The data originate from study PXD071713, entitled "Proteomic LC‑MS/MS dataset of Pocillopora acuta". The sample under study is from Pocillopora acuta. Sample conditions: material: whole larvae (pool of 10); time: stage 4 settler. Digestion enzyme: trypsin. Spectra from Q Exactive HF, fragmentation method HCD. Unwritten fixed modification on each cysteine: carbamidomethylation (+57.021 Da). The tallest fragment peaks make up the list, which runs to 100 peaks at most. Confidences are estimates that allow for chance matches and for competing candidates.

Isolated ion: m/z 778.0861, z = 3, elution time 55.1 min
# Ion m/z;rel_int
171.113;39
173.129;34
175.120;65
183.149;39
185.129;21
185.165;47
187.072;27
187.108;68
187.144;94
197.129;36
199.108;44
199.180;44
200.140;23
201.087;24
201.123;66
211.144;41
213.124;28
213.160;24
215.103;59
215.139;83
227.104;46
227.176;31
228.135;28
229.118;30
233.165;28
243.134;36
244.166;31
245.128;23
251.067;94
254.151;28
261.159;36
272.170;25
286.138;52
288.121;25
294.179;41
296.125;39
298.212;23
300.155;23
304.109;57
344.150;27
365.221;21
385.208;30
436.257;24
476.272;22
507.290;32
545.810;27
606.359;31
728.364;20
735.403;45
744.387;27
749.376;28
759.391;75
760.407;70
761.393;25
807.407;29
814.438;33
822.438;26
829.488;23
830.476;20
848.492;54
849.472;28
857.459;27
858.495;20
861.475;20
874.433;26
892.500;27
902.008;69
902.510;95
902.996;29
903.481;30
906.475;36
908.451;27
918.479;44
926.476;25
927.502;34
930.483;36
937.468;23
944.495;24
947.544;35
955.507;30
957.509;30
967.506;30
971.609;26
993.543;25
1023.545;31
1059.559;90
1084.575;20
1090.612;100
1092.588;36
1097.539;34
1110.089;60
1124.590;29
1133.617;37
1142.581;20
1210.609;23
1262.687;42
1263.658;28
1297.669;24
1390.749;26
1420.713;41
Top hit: ITGEEPTTLKEWVIEVAAAFK
Chance of being right: 99%
Modified residues: none | Error: +0.1 ppm | Share of listed intensity explained: 29% | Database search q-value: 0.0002
Interpreted peaks: 187.14 is a2; 197.13 is b2-H2O; 215.14 is b2; 244.17 is a3; 254.15 is y5++; 288.12 is internal TGE; 294.18 is y2; 300.16 is internal PTT; 365.22 is y3; 436.26 is y4; 507.29 is y5; 606.36 is y6; 735.40 is y7; 830.48 is y8-H2O; 848.49 is y8; 902.01 is y16++; 902.51 is y16++ isotope; 947.54 is y9; 957.51 is y17-H2O++; 1059.56 is y19++; 1084.58 is b20-H2O++; 1110.09 is y20++; 1133.62 is y10; 1262.69 is y11; 1390.75 is y12